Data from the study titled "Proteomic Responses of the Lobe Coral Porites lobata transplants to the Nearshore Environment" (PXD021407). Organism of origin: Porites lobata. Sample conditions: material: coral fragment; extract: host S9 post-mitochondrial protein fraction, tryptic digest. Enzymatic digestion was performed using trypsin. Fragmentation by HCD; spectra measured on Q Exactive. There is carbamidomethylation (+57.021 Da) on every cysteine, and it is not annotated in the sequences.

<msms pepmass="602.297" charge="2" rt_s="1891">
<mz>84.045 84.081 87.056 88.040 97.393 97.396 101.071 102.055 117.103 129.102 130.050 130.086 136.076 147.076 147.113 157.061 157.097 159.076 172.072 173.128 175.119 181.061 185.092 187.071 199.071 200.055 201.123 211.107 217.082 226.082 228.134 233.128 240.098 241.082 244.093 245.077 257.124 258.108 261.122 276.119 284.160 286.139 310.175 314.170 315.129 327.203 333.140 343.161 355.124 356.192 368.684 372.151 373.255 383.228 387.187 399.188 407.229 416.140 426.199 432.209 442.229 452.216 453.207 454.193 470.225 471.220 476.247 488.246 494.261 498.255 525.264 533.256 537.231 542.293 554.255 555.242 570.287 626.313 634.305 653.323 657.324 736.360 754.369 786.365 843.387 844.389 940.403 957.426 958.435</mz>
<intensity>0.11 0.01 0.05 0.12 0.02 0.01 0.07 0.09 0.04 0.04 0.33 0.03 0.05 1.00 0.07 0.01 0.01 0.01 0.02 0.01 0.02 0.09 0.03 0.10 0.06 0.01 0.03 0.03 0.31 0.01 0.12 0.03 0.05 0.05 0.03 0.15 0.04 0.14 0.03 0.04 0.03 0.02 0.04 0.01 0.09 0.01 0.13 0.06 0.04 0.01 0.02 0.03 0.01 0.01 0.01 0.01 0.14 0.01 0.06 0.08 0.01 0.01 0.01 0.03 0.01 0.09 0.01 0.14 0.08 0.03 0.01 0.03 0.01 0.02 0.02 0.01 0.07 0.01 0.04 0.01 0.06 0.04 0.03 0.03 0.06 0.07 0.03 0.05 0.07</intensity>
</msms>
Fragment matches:
y1 +Q	147.076
y2 +E	276.119
y3 +G	333.140
y4 +V	432.209
y5 +T	533.256
y6 +T	634.305
b2 +VQ	228.134
b3 +Q	356.192
b4 +D	471.220
b5 +V	570.287
y1-NH3	130.050
y2-H2O	258.108
y3-H2O	315.129
b2-NH3	211.107
b4-H2O	453.207
b4-NH3	454.193
b6-H2O	653.323
b7-H2O	754.369
a5	542.293
internal-VG-CO	129.102
internal-VG	157.097
internal-GE-CO	159.076
internal-VT-CO	173.128
internal-GE	187.071
internal-VT	201.123
internal-QD	244.093
internal-QQ	257.124
internal-VGE	286.139
internal-QDV	343.161
internal-QQD	372.151
internal-TVGE	387.187
imm(E-H2O)	84.045
imm(D)	88.040
imm(Q)	101.071
imm(E)	102.055
ID: VQQDVTTVGEQ
Probability: 99%
Protein match: Rab GDP dissociation inhibitor (PLOB_00019207, A0ABN8RGQ6); Location: 438-448; Organism: Porites lobata; Residues whose order the peaks leave open: V1-Q2